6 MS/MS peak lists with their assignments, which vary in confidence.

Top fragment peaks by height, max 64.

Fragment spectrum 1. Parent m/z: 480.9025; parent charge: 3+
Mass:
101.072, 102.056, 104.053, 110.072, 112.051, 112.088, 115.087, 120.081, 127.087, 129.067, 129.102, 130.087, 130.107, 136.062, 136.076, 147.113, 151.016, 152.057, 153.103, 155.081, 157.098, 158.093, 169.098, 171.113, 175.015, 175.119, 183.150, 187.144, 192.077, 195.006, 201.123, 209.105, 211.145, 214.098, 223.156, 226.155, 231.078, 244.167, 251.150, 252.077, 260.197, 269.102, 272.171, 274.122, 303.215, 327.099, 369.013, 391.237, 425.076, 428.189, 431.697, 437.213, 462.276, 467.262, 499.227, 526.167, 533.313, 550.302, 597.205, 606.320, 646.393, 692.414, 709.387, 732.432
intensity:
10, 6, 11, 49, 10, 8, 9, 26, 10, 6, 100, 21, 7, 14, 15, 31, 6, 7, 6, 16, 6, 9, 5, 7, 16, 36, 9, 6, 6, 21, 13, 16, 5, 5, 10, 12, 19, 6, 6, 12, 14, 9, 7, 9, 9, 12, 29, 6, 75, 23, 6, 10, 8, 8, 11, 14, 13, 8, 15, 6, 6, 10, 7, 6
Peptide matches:
- S[Phospho]RSDAPTLAAMLK	0.60
- SRS[Phospho]DAPTLAAMLK	0.40
Species: Neurospora crassa; Neutral mass: 1439.686 Da
Peak annotations under the best match:
- immonium M, 104.053
- immonium R-17, 112.088
- y1-18, 129.102
- y1-17, 130.087
- y1-18 iso1, 130.107
- y1, 147.113
- y2, 260.197
- y3, 391.237
- b4-98, 428.189
- y4, 462.276
- b5-98, 499.227
- b4, 526.167
- y5, 533.313
- b5, 597.205
- y6, 646.393

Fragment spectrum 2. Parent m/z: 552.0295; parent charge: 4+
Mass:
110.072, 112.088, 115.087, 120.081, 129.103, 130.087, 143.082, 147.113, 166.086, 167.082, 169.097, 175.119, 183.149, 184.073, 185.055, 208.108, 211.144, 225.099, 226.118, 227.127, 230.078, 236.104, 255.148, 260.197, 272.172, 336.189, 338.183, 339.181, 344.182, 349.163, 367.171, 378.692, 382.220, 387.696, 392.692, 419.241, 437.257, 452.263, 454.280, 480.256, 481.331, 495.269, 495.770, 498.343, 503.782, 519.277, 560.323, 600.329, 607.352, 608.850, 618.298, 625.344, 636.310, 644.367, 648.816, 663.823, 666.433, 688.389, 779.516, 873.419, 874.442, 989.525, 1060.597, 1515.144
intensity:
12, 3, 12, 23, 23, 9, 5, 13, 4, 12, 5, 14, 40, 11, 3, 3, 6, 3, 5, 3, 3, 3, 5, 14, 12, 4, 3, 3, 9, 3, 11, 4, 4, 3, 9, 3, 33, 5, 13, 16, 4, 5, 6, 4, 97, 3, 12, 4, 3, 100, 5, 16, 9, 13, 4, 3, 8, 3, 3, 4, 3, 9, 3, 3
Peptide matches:
- AASHLSS[Phospho]PSAPLPQRPQQPR	0.70
- AASHLS[Phospho]SPSAPLPQRPQQPR	0.20
- AASHLSSPS[Phospho]APLPQRPQQPR	0.10
Species: Neurospora crassa; Neutral mass: 2204.089 Da
Peak annotations under the best match:
- immonium H, 110.072
- immonium R-17, 112.088
- a2, 115.087
- b2, 143.082
- int AP, 169.097
- y1, 175.119
- int PL-28, 183.149
- int PL, 211.144
- int SH, 225.099
- int PQ, 226.118
- y2-17, 255.148
- y2, 272.172
- y8^3+, 336.189
- int SHL, 338.183
- b4-18, 349.163
- b4, 367.171
- y3-18, 382.220
- a5, 452.263
- b5, 480.256
- y8-17^2+, 495.269
- y8-17^2+ iso1, 495.770
- y8^2+, 503.782
- y9^2+, 560.323
- y10^2+, 608.850
- y5, 625.344
- b7-98, 636.310
- y11^2+, 644.367
- y8-17, 989.525

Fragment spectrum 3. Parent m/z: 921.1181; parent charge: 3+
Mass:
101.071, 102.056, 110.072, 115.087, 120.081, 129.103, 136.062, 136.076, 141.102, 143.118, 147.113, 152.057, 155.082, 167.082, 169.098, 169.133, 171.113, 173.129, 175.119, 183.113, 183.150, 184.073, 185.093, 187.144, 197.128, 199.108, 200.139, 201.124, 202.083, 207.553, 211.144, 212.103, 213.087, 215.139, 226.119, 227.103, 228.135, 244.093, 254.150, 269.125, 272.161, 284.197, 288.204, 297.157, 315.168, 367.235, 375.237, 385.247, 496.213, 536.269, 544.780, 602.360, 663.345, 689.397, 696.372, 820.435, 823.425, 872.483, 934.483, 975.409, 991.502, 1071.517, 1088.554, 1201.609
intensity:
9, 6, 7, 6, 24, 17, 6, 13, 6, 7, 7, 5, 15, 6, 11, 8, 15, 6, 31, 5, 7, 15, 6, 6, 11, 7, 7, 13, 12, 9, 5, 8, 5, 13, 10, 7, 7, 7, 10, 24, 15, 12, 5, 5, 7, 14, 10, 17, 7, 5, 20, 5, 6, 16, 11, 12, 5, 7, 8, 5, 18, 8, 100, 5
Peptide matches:
- LGLTPNTNS[Phospho]PGNISNLPGNMSNLSLR	0.55
- LGLTPNTNSPGNIS[Phospho]NLPGNMSNLSLR	0.25
- LGLTPNT[Phospho]NSPGNISNLPGNMSNLSLR	0.05
Species: Neurospora crassa; Neutral mass: 2760.332 Da
Peak annotations under the best match:
- a2, 143.118
- int PG, 155.082
- b2, 171.113
- int IS-28, 173.129
- y1, 175.119
- int IS-18, 183.113
- int LP-28, 183.150
- int SN-18, 184.073
- int LT-28, 187.144
- int LT-18, 197.128
- int TP, 199.108
- int NI-28, 200.139
- int IS, 201.124
- int SN, 202.083
- int LP, 211.144
- int PN, 212.103
- int LT, 215.139
- int NI, 228.135
- int GLT-18, 254.150
- int PGN, 269.125
- int GLT, 272.161
- b3, 284.197
- y2, 288.204
- int NIS-18, 297.157
- int NIS, 315.168
- b4-18, 367.235
- y3, 375.237
- b4, 385.247
- y10-17^2+, 536.269
- y10^2+, 544.780
- y5, 602.360
- y6, 689.397
- y7, 820.435
- y8, 934.483
- y9, 991.502
- y10-17, 1071.517
- y10, 1088.554

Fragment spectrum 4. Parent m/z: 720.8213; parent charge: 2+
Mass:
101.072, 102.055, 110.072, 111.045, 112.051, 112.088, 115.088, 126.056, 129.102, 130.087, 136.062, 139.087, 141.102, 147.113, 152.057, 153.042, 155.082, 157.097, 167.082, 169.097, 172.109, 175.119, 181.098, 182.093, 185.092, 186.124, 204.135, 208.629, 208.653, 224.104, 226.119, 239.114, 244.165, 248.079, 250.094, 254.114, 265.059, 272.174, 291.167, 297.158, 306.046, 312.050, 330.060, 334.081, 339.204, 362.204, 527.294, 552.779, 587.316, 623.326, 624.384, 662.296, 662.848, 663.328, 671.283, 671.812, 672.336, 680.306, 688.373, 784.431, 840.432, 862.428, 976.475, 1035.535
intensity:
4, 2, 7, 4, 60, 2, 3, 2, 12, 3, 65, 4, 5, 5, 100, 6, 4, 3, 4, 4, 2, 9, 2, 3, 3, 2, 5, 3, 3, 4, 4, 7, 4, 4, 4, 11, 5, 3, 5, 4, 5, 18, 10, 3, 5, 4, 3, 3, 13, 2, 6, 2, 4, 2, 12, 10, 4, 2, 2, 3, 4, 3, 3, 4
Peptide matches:
- S[Phospho]PSLNSSTPQASGK	0.85
Mods: phosphorylation on S1; Molecular formula: C55H94N17O26P; Monoisotopic mass: 1439.6294 Da; Explained intensity: 16%; Species: Neurospora crassa; Neutral mass: 1439.628 Da; Stretches of unproven order: S1-P2, S3-L4, S6-T8, P9-Q10
Peak annotations:
- immonium Q, 101.072
- y1-18, 129.102
- y1-17, 130.087
- y1, 147.113
- b2-98, 167.082
- y2-18, 186.124
- y2, 204.135
- b3-98, 254.114
- b2, 265.059
- y3, 291.167
- b3-18, 334.081
- y4, 362.204
- y6, 587.316
- y9, 862.428
- y10, 976.475

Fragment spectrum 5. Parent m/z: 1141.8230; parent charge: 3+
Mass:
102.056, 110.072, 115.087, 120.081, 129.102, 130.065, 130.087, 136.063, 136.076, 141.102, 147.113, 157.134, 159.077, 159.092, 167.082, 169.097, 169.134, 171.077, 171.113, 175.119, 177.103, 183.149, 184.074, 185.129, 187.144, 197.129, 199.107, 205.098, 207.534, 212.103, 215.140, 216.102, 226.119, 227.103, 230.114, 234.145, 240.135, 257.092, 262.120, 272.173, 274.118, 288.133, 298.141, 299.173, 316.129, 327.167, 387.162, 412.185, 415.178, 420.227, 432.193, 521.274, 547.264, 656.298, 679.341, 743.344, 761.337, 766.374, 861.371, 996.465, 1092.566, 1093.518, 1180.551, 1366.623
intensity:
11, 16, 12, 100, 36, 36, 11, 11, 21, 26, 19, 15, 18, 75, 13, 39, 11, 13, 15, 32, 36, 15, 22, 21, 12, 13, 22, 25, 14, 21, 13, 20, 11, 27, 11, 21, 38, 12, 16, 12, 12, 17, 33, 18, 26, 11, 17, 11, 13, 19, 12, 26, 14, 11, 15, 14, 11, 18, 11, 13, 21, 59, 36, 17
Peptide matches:
- GFGTSFNS[Phospho]SRTSFDDGNSLWSPTESSATWSK	0.15
- GFGTS[Phospho]FNSSRTSFDDGNSLWSPTESSATWSK	0.15
- GFGTSFNSSRTSFDDGNS[Phospho]LWSPTESSATWSK	0.15
- GFGTSFNSS[Phospho]RTSFDDGNSLWSPTESSATWSK	0.15
Neutral mass: 3422.447 Da
Peak annotations under the best match:
- immonium E, 102.056
- immonium F, 120.081
- y1-18, 129.102
- y1-17, 130.087
- y1, 147.113
- immonium W, 159.092
- a2, 177.103
- b2, 205.098
- y2, 234.145
- b3, 262.120
- y3, 420.227
- b5-18, 432.193
- y4, 521.274
- y10^2+, 547.264
- y6, 679.341
- y7, 766.374
- y9, 996.465
- y10, 1093.518
- y11, 1180.551
- y12, 1366.623

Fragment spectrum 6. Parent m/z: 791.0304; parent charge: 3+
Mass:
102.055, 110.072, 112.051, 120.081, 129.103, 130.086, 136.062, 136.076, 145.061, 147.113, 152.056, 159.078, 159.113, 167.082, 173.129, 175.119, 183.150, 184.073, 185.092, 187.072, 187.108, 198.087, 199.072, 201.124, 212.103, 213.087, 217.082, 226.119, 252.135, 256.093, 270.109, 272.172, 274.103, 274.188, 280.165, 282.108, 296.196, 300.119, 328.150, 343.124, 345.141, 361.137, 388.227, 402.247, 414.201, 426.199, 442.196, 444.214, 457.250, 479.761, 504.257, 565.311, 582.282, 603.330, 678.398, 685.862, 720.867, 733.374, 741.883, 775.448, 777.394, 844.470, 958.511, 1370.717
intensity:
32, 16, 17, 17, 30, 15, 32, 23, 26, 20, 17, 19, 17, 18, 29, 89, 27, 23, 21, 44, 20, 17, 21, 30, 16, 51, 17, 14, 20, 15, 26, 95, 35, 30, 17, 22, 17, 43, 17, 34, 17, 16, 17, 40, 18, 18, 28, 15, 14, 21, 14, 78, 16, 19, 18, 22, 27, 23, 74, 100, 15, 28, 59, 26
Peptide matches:
- SGESVGTGEVPDSLNS[Phospho]PIYQVR	0.99
Mods: phosphorylation on S16; Molecular formula: C97H156N27O40P; Monoisotopic mass: 2370.0741 Da; Explained intensity: 45%; Species: Neurospora crassa; Neutral mass: 2370.069 Da; Stretches of unproven order: S1-G2, V5-S16
Peak annotations:
- immonium E, 102.055
- immonium Y, 136.076
- b2, 145.061
- y1, 175.119
- b3-18, 256.093
- b3, 274.103
- y2, 274.188
- int PDS-18, 282.108
- int PDS, 300.119
- b4-18, 343.124
- int GTGE, 345.141
- b4, 361.137
- y6^2+, 388.227
- y3, 402.247
- b5-18, 442.196
- y8-98^2+, 479.761
- y4, 565.311
- y5, 678.398
- y12-98^2+, 685.862
- y6, 775.448
- y7-98, 844.470
- y8-98, 958.511
- y12-98, 1370.717

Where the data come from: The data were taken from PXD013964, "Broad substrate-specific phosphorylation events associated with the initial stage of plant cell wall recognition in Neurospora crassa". The sample derives from Neurospora crassa. Protein cleavage by trypsin. Analysis was carried out on Q Exactive.